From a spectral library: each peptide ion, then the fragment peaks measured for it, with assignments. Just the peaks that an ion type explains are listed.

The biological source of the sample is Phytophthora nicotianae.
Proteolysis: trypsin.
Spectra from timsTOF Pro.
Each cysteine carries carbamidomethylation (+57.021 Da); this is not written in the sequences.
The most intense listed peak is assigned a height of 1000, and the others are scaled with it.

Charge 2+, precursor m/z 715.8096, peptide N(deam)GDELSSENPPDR
288.082(26) (b3),
387.202(11) (y3),
417.128(74) (b4),
484.252(259) (y4),
502.217(21) (a5),
512.203(58) (b5-H2O),
530.209(72) (b5),
589.249(27) (a6),
598.300(45) (y5),
599.240(95) (b6-H2O),
617.246(73) (b6),
686.274(24) (b7-H2O),
704.279(12) (b7),
706.804(21) (precursor-H2O++),
727.337(86) (y6),
814.375(200) (y7),
901.406(481) (y8),
919.367(21) (a9),
929.355(44) (b9-H2O),
947.372(88) (b9),
1014.487(106) (y9),
1044.416(13) (b10),
1143.540(28) (y10),
1256.492(17) (b12),
1430.607(1000) (precursor)
P(correct): 0.98